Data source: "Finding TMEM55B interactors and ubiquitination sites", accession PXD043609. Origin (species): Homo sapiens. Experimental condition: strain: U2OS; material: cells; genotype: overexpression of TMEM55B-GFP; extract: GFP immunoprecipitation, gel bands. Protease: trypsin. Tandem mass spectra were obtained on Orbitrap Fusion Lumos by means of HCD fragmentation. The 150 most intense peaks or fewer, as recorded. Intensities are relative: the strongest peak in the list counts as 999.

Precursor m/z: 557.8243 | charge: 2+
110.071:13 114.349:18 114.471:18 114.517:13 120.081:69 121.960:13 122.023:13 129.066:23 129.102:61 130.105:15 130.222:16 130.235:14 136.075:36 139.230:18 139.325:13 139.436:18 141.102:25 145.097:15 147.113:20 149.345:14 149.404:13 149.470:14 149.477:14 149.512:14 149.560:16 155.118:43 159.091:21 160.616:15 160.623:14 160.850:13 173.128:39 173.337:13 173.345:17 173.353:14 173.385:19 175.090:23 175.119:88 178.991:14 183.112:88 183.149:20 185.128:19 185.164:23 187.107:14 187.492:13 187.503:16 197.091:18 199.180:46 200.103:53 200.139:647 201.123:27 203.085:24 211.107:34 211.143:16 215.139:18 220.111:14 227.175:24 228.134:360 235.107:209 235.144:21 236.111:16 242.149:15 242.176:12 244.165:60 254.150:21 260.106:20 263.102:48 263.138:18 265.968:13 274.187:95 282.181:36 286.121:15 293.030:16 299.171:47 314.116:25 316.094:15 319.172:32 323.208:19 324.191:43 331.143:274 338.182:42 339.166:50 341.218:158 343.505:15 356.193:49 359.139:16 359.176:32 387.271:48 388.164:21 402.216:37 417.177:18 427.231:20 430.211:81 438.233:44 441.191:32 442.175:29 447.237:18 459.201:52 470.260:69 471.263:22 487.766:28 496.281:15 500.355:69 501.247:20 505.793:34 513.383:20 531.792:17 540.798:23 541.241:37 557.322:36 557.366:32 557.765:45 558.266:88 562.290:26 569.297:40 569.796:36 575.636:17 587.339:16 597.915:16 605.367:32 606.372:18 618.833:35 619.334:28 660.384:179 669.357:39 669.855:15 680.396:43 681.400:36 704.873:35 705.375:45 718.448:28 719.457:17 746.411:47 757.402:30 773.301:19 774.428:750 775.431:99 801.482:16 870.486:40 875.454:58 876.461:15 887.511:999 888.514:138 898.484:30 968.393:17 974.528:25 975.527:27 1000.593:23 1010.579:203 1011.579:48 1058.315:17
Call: NLLNC(cam)LIVR
Probability correct: 99%
Modifications: carbamidomethylation on C5 | Chemical formula: C48H87N15O13S | Precursor mass error: +1.1 ppm | Share of listed intensity explained: 50% | Cleavages seen: 8 of 8 | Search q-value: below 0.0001 | Protein match: Cullin-7 (CUL7, Q14999) | Position in protein: 1565-1573 | Species: Homo sapiens
Fragment assignments: 887.511 [y7], 774.428 [y6], 200.139 [a2], 228.134 [b2], 660.384 [y5], 341.218 [b3], 888.514 [y7 isotope], 775.431 [y6 isotope], 274.187 [y2], 175.119 [y1], 500.355 [y4], 387.271 [y3], 199.180 [int LL-CO], 438.233 [b4-NH3], 324.191 [b3-NH3], 870.486 [y7-NH3], 211.107 [b2-NH3], 757.402 [y6-NH3], 227.175 [int LL], 1000.593 [y8], 388.164 [int LNC(cam)], 501.247 [int LLNC(cam)], 323.208 [b3-H2O]